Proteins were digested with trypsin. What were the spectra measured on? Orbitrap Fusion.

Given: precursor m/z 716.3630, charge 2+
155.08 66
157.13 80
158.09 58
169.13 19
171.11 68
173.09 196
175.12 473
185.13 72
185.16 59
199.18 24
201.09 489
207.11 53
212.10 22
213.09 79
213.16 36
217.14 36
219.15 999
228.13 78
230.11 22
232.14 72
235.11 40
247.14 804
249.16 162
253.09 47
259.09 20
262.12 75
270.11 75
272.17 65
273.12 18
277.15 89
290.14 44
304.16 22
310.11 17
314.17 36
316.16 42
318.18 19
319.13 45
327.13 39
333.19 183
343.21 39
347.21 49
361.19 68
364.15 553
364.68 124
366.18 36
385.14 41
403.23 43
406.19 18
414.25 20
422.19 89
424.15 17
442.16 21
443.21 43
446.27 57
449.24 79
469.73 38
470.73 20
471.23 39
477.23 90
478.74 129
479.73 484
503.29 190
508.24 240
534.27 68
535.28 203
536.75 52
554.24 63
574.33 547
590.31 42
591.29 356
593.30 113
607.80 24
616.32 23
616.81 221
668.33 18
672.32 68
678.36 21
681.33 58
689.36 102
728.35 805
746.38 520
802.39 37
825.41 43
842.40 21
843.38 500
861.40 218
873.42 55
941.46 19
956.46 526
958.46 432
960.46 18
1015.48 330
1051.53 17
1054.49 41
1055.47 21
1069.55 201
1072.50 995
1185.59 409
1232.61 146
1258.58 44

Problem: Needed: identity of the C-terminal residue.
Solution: It is arginine (R).

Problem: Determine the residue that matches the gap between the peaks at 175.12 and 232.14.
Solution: Gap: 57.02 | Match: glycine (G) | Residue mass: 57.02

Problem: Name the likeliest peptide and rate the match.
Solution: FVIGGPDGDAGLTGR (confident, 99%)

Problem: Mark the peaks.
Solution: 155.08 = int(GP), 158.09 = y1-NH3+, 171.11 = int(IG), 175.12 = y1+, 185.16 = int(VI-CO), 212.10 = int(GGP), 213.09 = int(PD), 213.16 = int(VI), 219.15 = a2+, 228.13 = int(IGG), 232.14 = y2+, 247.14 = b2+, 270.11 = int(GPD), 316.16 = y3-NH3+, 327.13 = int(GGPD), 333.19 = y3+, 385.14 = int(PDGD), 446.27 = y4+, 470.73 = y10-H2O++, 479.73 = y10++, 503.29 = y5+, 508.24 = y11++, 536.75 = y12++, 574.33 = y6+, 593.30 = y13++, 672.32 = y7-NH3+, 689.36 = y7+, 746.38 = y8+, 861.40 = y9+, 958.46 = y10+, 1015.48 = y11+, 1054.49 = y12-H2O+, 1055.47 = y12-NH3+, 1072.50 = y12+, 1185.59 = y13+
Another precursor seems to contribute: AEYLLDHGMLDR (2+), giving 201.09 = b2+, 290.14 = y2+, 364.15 = b3+, 403.23 = y3+, 477.23 = b4+, 534.27 = y4+, 590.31 = b5+, 591.29 = y5+, 728.35 = y6+, 842.40 = b7+, 843.38 = y7+, 956.46 = y8+, 1069.55 = y9+, 1232.61 = y10+, 1258.58 = b11+